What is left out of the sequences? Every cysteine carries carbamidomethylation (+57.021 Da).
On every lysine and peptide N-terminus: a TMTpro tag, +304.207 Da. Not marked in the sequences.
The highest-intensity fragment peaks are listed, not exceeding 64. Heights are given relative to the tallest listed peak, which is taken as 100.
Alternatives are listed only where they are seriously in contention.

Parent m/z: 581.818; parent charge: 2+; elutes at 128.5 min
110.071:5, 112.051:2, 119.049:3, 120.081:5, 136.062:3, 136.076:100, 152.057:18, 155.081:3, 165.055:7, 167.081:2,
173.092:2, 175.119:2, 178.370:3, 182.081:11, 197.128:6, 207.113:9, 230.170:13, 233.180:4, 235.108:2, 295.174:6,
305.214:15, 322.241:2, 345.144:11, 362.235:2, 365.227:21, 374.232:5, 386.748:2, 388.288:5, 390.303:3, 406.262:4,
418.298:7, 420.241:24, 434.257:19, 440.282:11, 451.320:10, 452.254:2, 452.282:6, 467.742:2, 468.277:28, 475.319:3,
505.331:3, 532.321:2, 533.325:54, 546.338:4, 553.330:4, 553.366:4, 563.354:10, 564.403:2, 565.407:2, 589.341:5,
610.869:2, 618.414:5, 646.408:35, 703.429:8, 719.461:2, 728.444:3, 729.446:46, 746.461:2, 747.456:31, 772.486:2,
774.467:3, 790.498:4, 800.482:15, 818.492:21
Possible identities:
#1 DLLTAYY (0.99)
Explained intensity: 60%; Backbone bonds with an ion: 6 of 6; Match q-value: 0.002; Taxon: Mus musculus; Cleavage: one end was not made by the enzyme; Stretches of unproven order: none
Peak labels:
- 182.081: y1
- 345.144: y2
- 420.241: b1
- 533.325: b2
- 646.408: b3
- 747.456: b4
- 818.492: b5
- 729.446: b4-H2O
- 800.482: b5-H2O
- 505.331: a2
- 618.414: a3
- 719.461: a4
- 790.498: a5
- 155.081: internal TA-H2O
- 173.092: internal TA
- 207.113: internal AY-CO
- 235.108: internal AY
- 136.076: imm. Y
- 305.214: cleaved tag

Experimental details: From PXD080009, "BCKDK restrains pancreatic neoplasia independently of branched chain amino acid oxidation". The sample material stems from Mus musculus. Sample details: material: pancreas tissue; extract: phosphopeptide enrichment (Fe-NTA). Enzymatic digestion was performed using trypsin. The fragmentation method was HCD, and the measurements were made on Orbitrap Fusion Lumos.